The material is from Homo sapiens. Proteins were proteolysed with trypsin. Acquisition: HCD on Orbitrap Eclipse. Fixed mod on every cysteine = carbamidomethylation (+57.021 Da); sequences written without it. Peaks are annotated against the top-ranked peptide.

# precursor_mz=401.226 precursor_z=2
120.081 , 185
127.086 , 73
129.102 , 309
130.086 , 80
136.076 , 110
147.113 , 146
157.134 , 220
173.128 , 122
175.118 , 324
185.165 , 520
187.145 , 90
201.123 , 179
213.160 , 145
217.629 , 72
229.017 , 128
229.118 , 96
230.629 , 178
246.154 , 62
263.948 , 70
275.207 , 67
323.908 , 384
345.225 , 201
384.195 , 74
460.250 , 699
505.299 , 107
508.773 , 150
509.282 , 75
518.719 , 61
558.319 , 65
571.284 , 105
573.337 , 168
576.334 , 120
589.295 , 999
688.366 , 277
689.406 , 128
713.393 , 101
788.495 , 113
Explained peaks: 175.12 y1 +R; 246.15 y2 +A; 345.23 y3 +V; 460.25 y4 +D; 230.63 y4^2; 589.30 y5 +E; 688.37 y6 +V; 213.16 b2 +LV; 571.28 y5-H2O; 185.17 a2; 201.12 int VE-CO; 229.12 int VE
ID: LVEDVAR
Certainty: very strong
Could also be: none found
Modified residues: none
Chemical formula: C34H60N10O12
Calculated mass: 800.4392 Da
Matched intensity: 54%
Cleavages seen: 6 of 6
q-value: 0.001
Source protein: Receptor-type tyrosine-protein phosphatase N2 (PTPRN2, Q92932)
Taxon: Homo sapiens
Observed mass: 800.437 Da